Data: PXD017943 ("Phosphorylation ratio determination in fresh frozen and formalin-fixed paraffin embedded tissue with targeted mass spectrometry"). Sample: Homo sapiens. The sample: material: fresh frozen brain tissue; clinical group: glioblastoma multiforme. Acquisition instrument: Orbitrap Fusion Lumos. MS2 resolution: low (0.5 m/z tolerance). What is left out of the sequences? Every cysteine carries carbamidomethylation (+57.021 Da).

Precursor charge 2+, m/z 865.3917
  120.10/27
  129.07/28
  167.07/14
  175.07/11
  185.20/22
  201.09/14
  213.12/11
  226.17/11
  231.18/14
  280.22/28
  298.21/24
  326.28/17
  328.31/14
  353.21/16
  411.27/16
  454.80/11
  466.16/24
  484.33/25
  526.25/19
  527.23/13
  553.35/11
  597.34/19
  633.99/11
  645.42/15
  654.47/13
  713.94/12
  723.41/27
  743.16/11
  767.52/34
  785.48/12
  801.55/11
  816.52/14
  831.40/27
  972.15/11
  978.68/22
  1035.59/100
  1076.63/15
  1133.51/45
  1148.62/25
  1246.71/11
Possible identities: no peptide assigned
Precursor neutral mass: 1728.769 Da